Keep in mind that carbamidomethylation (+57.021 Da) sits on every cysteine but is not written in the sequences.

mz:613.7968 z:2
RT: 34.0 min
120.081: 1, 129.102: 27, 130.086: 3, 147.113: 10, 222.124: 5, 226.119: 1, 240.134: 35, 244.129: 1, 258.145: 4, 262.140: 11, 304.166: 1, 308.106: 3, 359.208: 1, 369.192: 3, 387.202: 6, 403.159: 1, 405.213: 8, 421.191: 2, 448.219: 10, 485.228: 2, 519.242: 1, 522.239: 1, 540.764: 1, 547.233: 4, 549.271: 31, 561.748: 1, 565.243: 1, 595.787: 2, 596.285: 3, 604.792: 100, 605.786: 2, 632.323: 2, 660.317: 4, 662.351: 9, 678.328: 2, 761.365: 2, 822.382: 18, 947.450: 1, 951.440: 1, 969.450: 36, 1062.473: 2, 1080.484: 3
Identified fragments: y1 +K at 147.113; y2 +D at 262.140; y3 +W at 448.219; y4 +T at 549.271; y5 +I at 662.351; y6 +C at 822.382; y7 +F at 969.450; y7++ at 485.228; b2 +EK at 258.145; b3 +F at 405.213; b4 +C at 565.243; b5 +I at 678.328; b8 +TWD at 1080.484; y1-H2O at 129.102; y1-NH3 at 130.086; y2-H2O at 244.129; y7-H2O at 951.440; y8-NH3++ at 540.764; b2-H2O at 240.134; b3-H2O at 387.202; b4-H2O at 547.233; b5-H2O at 660.317; b6-H2O at 761.365; b7-H2O at 947.450; b8-H2O at 1062.473; parent-H2O++ at 604.792; internal FC at 308.106; internal TWD at 403.159; internal FCI at 421.191; internal FCIT at 522.239; Imm-F at 120.081
Top hit: EKFCITWDK - 99%
Modifications: only the fixed ones | Monoisotopic mass: 1225.5801 Da | Precursor error: -0.9 ppm | Measured neutral mass: 1225.579 Da

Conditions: The sample: run type: standard. Fragmentation method: HCD. No biological sample was used; the peptides were synthesised.